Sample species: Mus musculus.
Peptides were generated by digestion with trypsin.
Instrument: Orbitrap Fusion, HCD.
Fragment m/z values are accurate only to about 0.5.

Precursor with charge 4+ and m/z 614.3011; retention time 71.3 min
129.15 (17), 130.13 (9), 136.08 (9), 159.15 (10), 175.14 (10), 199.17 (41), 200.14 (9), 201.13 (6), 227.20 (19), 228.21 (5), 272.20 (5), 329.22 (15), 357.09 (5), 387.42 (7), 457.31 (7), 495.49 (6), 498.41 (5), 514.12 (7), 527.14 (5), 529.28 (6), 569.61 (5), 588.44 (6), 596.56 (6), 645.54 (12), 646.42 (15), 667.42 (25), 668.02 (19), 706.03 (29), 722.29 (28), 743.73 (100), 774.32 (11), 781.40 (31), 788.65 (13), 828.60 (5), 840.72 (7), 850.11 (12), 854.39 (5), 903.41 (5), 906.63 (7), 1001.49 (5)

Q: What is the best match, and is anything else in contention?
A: ILIDIREYWM[Oxidation]DSEGEMKPGR
Estimated probability: 98%

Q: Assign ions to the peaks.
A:
y1 175.14
y3 329.22
y4 457.31
y5 588.44
y7 774.32
y8 903.41
y17 3+ 706.03
y18 3+ 743.73
y19 3+ 781.40
b2 227.20
a2 199.17
Y immonium 136.08
W immonium 159.15

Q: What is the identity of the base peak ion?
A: What appears at m/z 743.73 is y18 3+, namely the last 18 residues (IDIREYWMDSEGEMKPGR), charge 3+.

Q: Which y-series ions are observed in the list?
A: y1, y3, y4, y5, y7, y8, y17, y18 and y19.

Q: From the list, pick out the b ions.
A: b2.